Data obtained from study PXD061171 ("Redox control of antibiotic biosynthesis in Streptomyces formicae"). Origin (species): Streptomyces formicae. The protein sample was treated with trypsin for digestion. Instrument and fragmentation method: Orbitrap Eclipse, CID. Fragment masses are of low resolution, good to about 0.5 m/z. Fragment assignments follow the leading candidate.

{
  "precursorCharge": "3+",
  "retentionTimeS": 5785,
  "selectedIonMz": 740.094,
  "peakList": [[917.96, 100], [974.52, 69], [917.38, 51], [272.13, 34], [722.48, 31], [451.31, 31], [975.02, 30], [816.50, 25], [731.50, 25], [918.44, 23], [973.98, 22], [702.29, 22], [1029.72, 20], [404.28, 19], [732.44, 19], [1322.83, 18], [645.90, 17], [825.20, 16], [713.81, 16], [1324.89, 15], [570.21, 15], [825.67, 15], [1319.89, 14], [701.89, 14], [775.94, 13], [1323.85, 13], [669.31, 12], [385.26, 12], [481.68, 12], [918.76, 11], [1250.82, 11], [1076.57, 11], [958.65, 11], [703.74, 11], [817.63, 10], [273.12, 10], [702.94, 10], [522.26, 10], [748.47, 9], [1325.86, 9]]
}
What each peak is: y2 272.13, y3 385.26, y5 570.21, y6 669.31, b11(2+) 702.29, y7 816.50, y7 iso1 817.63, b13(2+) 825.20, b15(2+) 917.96, b16(2+) 974.52
Proposed sequence: [TMTpro]-AVLGPYGAQQLFVNALPR (good, 90%)
Elemental formula: C97[13C]7H165N25[15N]2O26; Monoisotopic mass: 2217.2595 Da; Intensity explained: 38%; Cleavages seen: 5 of 17; Protein match: Uncharacterized protein (KY5_6407c, A0A291QJ05); Position in protein: 459-476; Species: Streptomyces formicae; Neutral mass: 2217.260 Da; Residues whose order the peaks leave open: A1-L11, N14-A15, P17-R18